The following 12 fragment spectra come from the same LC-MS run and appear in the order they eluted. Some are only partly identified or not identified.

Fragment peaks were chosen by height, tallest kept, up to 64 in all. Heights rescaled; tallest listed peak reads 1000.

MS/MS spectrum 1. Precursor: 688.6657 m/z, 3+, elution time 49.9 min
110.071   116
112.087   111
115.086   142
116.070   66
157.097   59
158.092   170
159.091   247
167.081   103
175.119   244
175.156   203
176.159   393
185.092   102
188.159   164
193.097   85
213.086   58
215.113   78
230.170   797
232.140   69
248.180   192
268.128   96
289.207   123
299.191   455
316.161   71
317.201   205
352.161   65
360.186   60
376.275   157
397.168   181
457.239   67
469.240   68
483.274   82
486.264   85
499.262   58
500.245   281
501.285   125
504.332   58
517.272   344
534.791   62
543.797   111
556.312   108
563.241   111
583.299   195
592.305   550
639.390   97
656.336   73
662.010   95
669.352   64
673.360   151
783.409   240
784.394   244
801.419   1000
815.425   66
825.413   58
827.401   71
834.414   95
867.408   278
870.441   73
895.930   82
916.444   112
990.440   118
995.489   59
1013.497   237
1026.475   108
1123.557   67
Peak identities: 175.12: y1 | 232.14: y2 | 517.27: y5 | 673.36: y7 | 801.42: y8 | 916.44: y9 | 1013.50: y10 | 317.20: b1 | 158.09: y1-NH3 | 215.11: y2-NH3 | 316.16: y3-NH3 | 499.26: y5-H2O | 500.25: y5-NH3 | 656.34: y7-NH3 | 783.41: y8-H2O | 784.39: y8-NH3 | 995.49: y10-H2O | 825.41: y15-H3PO4 2+ | 483.27: b3-H3PO4 | 563.24: b3-H2O | 669.35: b4-H3PO4 | 583.30: b8-H3PO4 2+ | 289.21: a1 | 157.10: internal GV | 167.08: internal PS-H2O | 185.09: internal PS | 213.09: internal PN(+0.98) | 112.09: immonium R-NH3 | 159.09: immonium W | 230.17: intact tag
Peptide matches: {"(+229.16)-SPS(+79.97)WQRPN(+0.98)QGVPSTGR": "very likely, 90%"}

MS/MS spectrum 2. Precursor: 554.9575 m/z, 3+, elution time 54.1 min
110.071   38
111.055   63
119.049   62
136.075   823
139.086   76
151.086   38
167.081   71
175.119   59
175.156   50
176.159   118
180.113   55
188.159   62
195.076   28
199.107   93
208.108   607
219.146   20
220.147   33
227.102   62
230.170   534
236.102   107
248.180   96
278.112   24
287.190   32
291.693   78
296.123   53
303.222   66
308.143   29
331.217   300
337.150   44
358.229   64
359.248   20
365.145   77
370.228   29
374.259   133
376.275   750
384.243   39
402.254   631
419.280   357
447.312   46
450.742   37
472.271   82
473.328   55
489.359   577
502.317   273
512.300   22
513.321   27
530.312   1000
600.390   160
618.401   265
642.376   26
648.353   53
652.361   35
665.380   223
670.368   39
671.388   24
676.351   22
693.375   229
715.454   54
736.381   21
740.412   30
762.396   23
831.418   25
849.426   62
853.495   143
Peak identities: 376.28: y1 | 489.36: y2 | 618.40: y3 | 715.45: y4 | 358.23: y4 2+ | 331.22: b1 | 402.25: b2 | 530.31: b3 | 693.38: b4 | 359.25: y1-NH3 | 600.39: y3-H2O | 384.24: b2-H2O | 512.30: b3-H2O | 676.35: b4-NH3 | 762.40: b5-H2O | 849.43: b6-H3PO4 | 303.22: a1 | 374.26: a2 | 502.32: a3 | 665.38: a4 | 199.11: internal PE-CO | 227.10: internal PE | 136.08: immonium Y | 230.17: intact tag
Peptide matches: {"(+229.16)-TAQYSS(+79.97)PELK(+229.16) with an M+1 precursor": "likely, 65%", "(+229.16)-TAQYS(+79.97)SPELK(+229.16) with an M+1 precursor": "long shot, 35%"}
The site of the modification is ambiguous.

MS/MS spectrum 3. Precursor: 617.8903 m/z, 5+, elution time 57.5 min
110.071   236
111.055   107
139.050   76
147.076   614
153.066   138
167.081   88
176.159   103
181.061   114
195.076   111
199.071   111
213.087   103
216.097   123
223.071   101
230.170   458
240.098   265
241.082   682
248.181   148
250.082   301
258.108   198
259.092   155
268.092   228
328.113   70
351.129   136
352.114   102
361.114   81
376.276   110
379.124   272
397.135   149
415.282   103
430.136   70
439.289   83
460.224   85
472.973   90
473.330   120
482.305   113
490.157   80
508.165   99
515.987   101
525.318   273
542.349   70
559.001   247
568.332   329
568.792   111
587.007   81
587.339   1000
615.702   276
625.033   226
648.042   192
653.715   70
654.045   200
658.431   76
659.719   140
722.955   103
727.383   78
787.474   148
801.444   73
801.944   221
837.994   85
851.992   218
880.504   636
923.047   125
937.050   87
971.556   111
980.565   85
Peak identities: 147.08: y1 | 415.28: b3 2+ | 658.43: b5 2+ | 439.29: b5 3+ | 722.96: b6 2+ | 482.31: b6 3+ | 787.47: b7 2+ | 525.32: b7 3+ | 851.99: b8 2+ | 568.33: b8 3+ | 880.50: b9 2+ | 587.34: b9 3+ | 937.05: b10 2+ | 625.03: b10 3+ | 980.57: b11 2+ | 654.05: b11 3+ | 258.11: y2-H2O | 259.09: y2-NH3 | 971.56: b11-H2O 2+ | 216.10: internal SQ | 230.17: intact tag
Peptide matches: {"(+229.16)-K(+229.16)LEK(+229.16)EEEEGISQES(+79.97)S(+79.97)EEEQ with an M+1 precursor": "toss-up, 50%", "(+229.16)-K(+229.16)LEK(+229.16)EEEEGIS(+79.97)QESS(+79.97)EEEQ with an M+1 precursor": "long shot, 25%", "(+229.16)-K(+229.16)LEK(+229.16)EEEEGIS(+79.97)QES(+79.97)SEEEQ with an M+1 precursor": "long shot, 20%"}
The site of the modification is ambiguous.

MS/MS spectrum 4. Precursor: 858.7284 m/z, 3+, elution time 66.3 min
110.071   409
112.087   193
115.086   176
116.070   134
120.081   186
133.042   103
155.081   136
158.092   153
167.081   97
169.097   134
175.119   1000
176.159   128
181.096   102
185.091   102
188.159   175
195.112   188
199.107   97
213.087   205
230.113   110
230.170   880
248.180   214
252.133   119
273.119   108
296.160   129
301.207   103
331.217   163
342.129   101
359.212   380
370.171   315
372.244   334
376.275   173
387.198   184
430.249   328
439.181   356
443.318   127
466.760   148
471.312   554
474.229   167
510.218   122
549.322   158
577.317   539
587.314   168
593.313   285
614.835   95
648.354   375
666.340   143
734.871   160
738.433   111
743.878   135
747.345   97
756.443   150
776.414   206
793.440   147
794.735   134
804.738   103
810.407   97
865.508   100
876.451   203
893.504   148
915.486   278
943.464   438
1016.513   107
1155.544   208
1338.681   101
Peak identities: 175.12: y1 | 387.20: y3 | 474.23: y4 | 587.31: y5 | 747.35: y6 | 359.21: b1 | 430.25: b2 | 577.32: b3 | 648.35: b4 | 776.41: b5 | 466.76: b6 2+ | 158.09: y1-NH3 | 273.12: y2-NH3 | 370.17: y3-NH3 | 439.18: y7-NH3 2+ | 943.46: y8-CH4SO | 1155.54: y10-CH4SO | 915.49: b6-NH3 | 593.31: b9-H3PO4 2+ | 734.87: b12-H3PO4 2+ | 331.22: a1 | 549.32: a3 | 167.08: internal PS-H2O | 169.10: internal AP | 185.09: internal PS | 213.09: internal PD | 112.09: immonium R-NH3 | 120.08: immonium F | 133.04: immonium C(cam) | 230.17: intact tag
Peptide matches: {"(+229.16)-EAFAQRPSS(+79.97)APDLM(+15.99)C(+57.02)LSPDR with an M+1 precursor": "toss-up, 60%", "(+229.16)-EAFAQRPS(+79.97)SAPDLM(+15.99)C(+57.02)LSPDR with an M+1 precursor": "toss-up, 40%"}
The site of the modification is ambiguous.

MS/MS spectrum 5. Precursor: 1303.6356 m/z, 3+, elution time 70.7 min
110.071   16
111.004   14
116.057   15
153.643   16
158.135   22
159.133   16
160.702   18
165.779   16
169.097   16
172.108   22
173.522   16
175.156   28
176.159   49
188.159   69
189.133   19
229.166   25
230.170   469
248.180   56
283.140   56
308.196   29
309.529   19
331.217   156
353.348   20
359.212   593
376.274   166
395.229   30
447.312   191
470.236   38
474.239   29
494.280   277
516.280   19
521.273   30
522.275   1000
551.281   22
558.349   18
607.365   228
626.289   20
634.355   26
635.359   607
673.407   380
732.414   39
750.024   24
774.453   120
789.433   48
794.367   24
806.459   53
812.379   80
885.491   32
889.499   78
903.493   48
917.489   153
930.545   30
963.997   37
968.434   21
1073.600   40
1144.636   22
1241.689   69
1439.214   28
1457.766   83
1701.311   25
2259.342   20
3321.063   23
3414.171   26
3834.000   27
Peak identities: 376.27: y1 | 447.31: y2 | 673.41: y4 | 774.45: y5 | 903.49: y6 | 1073.60: y8 | 1144.64: y9 | 1241.69: y10 | 1457.77: y12 | 964.00: y16 2+ | 359.21: b1 | 522.28: b2 | 635.36: b3 | 732.41: b4 | 789.43: b5 | 917.49: b6 | 558.35: y3-H2O | 885.49: y6-H2O | 331.22: a1 | 494.28: a2 | 607.37: a3 | 889.50: a6 | 169.10: internal PA | 283.14: internal PGQ | 308.20: internal PPL | 470.24: internal PTRN(+0.98) | 230.17: intact tag
Peptide matches: {"(+229.16)-EYIPGQPPLS(+79.97)QSSDSSPTRN(+0.98)SEPAGLETPEAK(+229.16)": "toss-up, 60%", "(+229.16)-EYIPGQPPLSQSSDSS(+79.97)PTRNSEPAGLETPEAK(+229.16) with an M+1 precursor": "long shot, 5%", "(+229.16)-EYIPGQPPLS(+79.97)QSSDSSPTRNSEPAGLETPEAK(+229.16) with an M+1 precursor": "long shot, 5%", "anything else": "long shot, 30%"}

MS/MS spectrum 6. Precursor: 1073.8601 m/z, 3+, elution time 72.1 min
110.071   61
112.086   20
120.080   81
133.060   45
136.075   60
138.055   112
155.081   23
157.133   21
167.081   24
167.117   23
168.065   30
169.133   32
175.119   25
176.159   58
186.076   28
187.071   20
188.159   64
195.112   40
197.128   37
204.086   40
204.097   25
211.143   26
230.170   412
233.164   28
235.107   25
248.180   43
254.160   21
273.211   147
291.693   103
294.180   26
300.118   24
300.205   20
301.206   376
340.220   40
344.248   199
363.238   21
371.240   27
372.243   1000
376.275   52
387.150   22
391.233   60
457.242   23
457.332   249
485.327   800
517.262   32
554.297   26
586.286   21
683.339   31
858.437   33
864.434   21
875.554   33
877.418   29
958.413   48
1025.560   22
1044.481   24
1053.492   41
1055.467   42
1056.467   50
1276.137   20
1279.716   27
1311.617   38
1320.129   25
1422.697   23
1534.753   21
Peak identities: 133.06: y1 | 204.10: y2 | 301.21: b1 | 372.24: b2 | 485.33: b3 | 875.55: b7 | 187.07: y2-NH3 | 273.21: a1 | 344.25: a2 | 457.33: a3 | 155.08: internal GP | 167.12: internal PP-CO | 169.13: internal PV-CO | 195.11: internal PP | 197.13: internal PV | 211.14: internal IP | 235.11: internal SF | 254.16: internal RP | 294.18: internal PPV | 387.15: internal EEQ | 391.23: internal PPPV | 457.24: internal PPVY | 554.30: internal PPPVY | 586.29: internal PPVYE | 683.34: internal PPPVYE | 112.09: immonium R-NH3 | 120.08: immonium F | 136.08: immonium Y | 230.17: intact tag
Peptide matches: {"(+229.16)-AAIPPPVYEEQDRPRS(+79.97)PTGPSNSFLAN": "long shot, 20%", "(+229.16)-AAIPPPVYEEQDRPRSPTGPSNS(+79.97)FLAN": "long shot, 15%", "(+229.16)-AAIPPPVYEEQDRPRSPTGPS(+79.97)NSFLAN": "long shot, 10%", "(+229.16)-AAIPPPVY(+79.97)EEQDRPRSPTGPSNSFLAN": "long shot, 10%", "anything else": "toss-up, 45%"}
The site of the modification is ambiguous.

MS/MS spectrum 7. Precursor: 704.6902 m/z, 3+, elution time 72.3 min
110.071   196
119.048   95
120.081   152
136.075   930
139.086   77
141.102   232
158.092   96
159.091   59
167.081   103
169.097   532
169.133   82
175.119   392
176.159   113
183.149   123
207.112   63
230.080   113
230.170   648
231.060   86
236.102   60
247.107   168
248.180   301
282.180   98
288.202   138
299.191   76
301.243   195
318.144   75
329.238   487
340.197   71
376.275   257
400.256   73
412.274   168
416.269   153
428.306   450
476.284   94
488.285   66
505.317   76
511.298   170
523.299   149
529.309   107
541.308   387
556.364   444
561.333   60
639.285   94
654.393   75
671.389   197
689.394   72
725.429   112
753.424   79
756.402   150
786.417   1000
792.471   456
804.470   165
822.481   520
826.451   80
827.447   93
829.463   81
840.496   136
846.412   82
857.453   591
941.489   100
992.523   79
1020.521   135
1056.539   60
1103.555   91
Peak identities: 175.12: y1 | 288.20: y2 | 639.29: y5 | 329.24: b1 | 428.31: b2 | 556.36: b3 | 671.39: b4 | 786.42: b5 | 857.45: b6 | 1020.52: b7 | 158.09: y1-NH3 | 541.31: y5-H3PO4 | 654.39: y6-H3PO4 | 725.43: y7-H3PO4 | 822.48: y8-H3PO4 | 1103.56: b8-H2O | 301.24: a1 | 829.46: a6 | 992.52: a7 | 141.10: internal AP-CO | 169.10: internal AP | 231.06: internal N(+0.98)D | 282.18: internal PAL | 136.08: immonium Y | 230.17: intact tag
Peptide matches: {"(+229.16)-VVQN(+0.98)DAYTAPALPS(+79.97)SIR": "very likely, 90%"}

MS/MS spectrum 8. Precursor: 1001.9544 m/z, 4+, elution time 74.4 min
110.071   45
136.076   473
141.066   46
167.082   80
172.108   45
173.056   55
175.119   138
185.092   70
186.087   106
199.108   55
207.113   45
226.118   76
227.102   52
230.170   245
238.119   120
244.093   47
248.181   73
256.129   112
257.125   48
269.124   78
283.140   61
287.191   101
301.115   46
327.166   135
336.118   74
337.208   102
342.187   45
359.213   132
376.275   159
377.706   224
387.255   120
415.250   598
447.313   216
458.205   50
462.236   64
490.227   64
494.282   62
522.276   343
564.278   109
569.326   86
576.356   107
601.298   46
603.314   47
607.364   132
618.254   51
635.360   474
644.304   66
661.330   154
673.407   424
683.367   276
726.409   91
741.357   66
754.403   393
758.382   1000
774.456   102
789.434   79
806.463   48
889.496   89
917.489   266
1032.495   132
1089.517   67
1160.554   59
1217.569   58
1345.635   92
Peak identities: 175.12: y1 | 564.28: y4 | 661.33: y5 | 758.38: y6 | 287.19: b1 | 415.25: b2 | 569.33: b4 | 683.37: b5 | 754.40: b6 | 1032.50: b8 | 1089.52: b9 | 1160.55: b10 | 1217.57: b11 | 1345.64: b12 | 644.30: y5-NH3 | 741.36: y6-NH3 | 387.26: a2 | 726.41: a6 | 167.08: internal PS-H2O | 173.06: internal DG | 185.09: internal PS | 186.09: internal NA | 226.12: internal QP | 238.12: internal PSA-H2O | 244.09: internal DGA | 256.13: internal PSA | 257.13: internal AGQ | 269.12: internal PGN | 283.14: internal QPG | 301.12: internal DGAG | 327.17: internal PSAA | 336.12: internal YDG | 490.23: internal PSAAY | 603.31: internal PSAAYL | 618.25: internal PGNAYD | 136.08: immonium Y | 230.17: intact tag
Peptide matches: {"(+229.16)-GQPGNAYDGAGQPSAAYLSMSQGAVANANST(+79.97)PPPYER with an M+1 precursor": "long shot, 35%", "(+229.16)-GQPGNAYDGAGQPSAAYLSMSQGAVANANS(+79.97)TPPPYER with an M+1 precursor": "long shot, 25%", "(+229.16)-GQPGNAYDGAGQPSAAY(+79.97)LSMSQGAVANANSTPPPYER with an M+1 precursor": "long shot, 10%", "(+229.16)-GQPGNAYDGAGQPS(+79.97)AAYLSMSQGAVANANSTPPPYER with an M+1 precursor": "long shot, 5%", "anything else": "long shot, 25%"}
The site of the modification is ambiguous.

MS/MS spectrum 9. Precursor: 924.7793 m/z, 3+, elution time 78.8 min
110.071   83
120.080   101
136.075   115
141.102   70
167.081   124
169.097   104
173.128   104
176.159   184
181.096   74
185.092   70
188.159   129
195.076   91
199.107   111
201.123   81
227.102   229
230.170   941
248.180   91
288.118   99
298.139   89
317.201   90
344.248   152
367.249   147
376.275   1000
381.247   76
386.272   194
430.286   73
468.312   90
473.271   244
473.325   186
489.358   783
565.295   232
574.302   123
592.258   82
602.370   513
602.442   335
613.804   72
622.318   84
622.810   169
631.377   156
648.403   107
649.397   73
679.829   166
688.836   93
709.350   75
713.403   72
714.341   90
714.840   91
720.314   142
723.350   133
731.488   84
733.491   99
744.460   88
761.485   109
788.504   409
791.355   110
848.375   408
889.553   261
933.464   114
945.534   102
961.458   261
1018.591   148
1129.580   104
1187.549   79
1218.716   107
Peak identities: 376.28: y1 | 489.36: y2 | 602.44: y3 | 731.49: y4 | 788.50: y5 | 889.55: y6 | 1018.59: y7 | 386.27: b1 | 648.40: b3 | 761.49: b4 | 381.25: b4 2+ | 468.31: b2-NH3 | 631.38: b3-NH3 | 744.46: b4-NH3 | 945.53: b6-H3PO4 | 473.27: b6-H3PO4 2+ | 574.30: b8-H3PO4 2+ | 733.49: a4 | 288.12: internal ETG | 136.08: immonium Y | 230.17: intact tag
Peptide matches: {"(+229.16)-RVYLS(+79.97)DSDNNS(+79.97)LETGEILK(+229.16) with an M+1 precursor": "toss-up, 55%", "(+229.16)-RVYLS(+79.97)DS(+79.97)DNNSLETGEILK(+229.16) with an M+1 precursor": "long shot, 30%", "(+229.16)-RVYLSDS(+79.97)DNN(+0.98)S(+79.97)LETGEILK(+229.16)": "long shot, 5%"}

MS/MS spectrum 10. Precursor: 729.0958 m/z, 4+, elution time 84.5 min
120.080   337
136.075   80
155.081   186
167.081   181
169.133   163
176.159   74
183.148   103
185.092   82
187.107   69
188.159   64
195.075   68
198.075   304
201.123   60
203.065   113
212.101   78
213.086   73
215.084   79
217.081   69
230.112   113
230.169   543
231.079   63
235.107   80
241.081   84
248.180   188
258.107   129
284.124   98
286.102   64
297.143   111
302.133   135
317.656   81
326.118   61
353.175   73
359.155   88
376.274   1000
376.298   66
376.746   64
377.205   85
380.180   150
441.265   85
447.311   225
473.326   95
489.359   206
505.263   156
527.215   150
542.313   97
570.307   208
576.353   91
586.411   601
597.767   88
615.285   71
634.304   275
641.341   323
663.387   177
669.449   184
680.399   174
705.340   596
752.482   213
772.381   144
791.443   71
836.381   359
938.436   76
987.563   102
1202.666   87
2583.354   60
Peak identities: 376.27: y1 | 489.36: y2 | 586.41: y3 | 377.21: b1 | 505.26: b2 | 634.30: b3 | 705.34: b4 | 836.38: b5 | 669.45: y4-H3PO4 | 441.27: b2-CH4SO | 570.31: b3-CH4SO | 641.34: b4-CH4SO | 772.38: b5-CH4SO | 284.12: internal VSD-H2O | 302.13: internal VSD | 359.16: internal TQE | 120.08: immonium F | 230.17: intact tag
Peptide matches: {"(+229.16)-M(+15.99)QEAMTQEVSDVFSDTTT(+79.97)PIK(+229.16) with an M+1 precursor": "likely, 75%", "anything else": "long shot, 25%"}

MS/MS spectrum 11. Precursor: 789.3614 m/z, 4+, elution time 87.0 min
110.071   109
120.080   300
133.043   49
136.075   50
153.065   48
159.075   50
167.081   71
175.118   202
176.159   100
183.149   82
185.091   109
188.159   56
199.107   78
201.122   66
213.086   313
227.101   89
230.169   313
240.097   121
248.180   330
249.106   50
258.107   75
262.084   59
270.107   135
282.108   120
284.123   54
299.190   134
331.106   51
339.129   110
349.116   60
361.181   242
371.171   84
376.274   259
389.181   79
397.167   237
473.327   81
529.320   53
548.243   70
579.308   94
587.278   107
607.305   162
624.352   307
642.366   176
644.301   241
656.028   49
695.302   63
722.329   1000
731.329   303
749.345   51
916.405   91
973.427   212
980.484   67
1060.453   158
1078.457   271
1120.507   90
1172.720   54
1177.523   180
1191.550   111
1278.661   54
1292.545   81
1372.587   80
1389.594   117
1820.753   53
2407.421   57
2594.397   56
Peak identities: 175.12: y1 | 361.18: y3 | 587.28: y5 | 644.30: y6 | 731.33: y7 | 916.41: y9 | 973.43: y10 | 1120.51: y11 | 1177.52: y12 | 1292.55: y13 | 1389.59: y14 | 695.30: y14 2+ | 397.17: b1 | 607.31: b3 | 722.33: b4 | 1078.46: b8 | 1191.55: b9 | 1372.59: y14-NH3 | 624.35: b4-H3PO4 | 980.48: b8-H3PO4 | 1060.45: b8-H2O | 579.31: a3 | 185.09: internal DP-CO | 199.11: internal PE-CO | 201.12: internal LS | 213.09: internal DP | 227.10: internal PE | 262.08: internal C(+57.02)T | 270.11: internal PN(+0.98)G | 284.12: internal GPE | 331.11: internal SC(+57.02)T-H2O | 349.12: internal SC(+57.02)T | 120.08: immonium F | 133.04: immonium C(cam) | 230.17: intact tag
Peptide matches: {"(+229.16)-S(+79.97)PLDPDSGLLSC(+57.02)TLPN(+0.98)GFGGQSGPEGER": "very likely, 90%"}

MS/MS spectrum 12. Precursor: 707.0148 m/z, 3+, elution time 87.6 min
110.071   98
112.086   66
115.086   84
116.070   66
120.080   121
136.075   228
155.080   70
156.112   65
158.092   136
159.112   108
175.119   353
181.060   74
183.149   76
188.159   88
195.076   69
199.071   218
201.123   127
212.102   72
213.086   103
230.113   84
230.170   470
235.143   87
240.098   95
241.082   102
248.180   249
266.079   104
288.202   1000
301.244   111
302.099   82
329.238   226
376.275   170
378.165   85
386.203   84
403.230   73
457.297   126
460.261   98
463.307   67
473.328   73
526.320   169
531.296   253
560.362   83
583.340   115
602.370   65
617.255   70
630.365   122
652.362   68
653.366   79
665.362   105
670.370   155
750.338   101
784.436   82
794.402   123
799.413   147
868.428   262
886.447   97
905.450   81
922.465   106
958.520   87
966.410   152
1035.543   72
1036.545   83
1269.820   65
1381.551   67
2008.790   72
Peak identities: 175.12: y1 | 288.20: y2 | 403.23: y3 | 665.36: y5 | 794.40: y6 | 922.47: y7 | 1035.54: y8 | 329.24: b1 | 457.30: b2 | 158.09: y1-NH3 | 386.20: y3-NH3 | 526.32: b3-H3PO4 | 583.34: b4-H3PO4 | 670.37: b5-H3PO4 | 750.34: b5-H2O | 799.41: b6-H3PO4 | 886.45: b7-H3PO4 | 966.41: b7-H2O | 301.24: a1 | 378.17: internal YVD | 112.09: immonium R-NH3 | 136.08: immonium Y | 230.17: intact tag | 1036.55: y8 isotope
Peptide matches: {"(+229.16)-VQS(+79.97)GSESVIQEYVDLR with an M+1 precursor": "very likely, 90%", "(+229.16)-VQSGS(+79.97)ESVIQEYVDLR with an M+1 precursor": "long shot, 5%"}
The site of the modification is ambiguous.

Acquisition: The sample was obtained from Homo sapiens. Conditions of this sample: strain: KKU-100; material: biliary tract cancer cells; extract: IMAC phosphopeptide enrichment. The digesting enzyme was trypsin. Spectra from Q Exactive.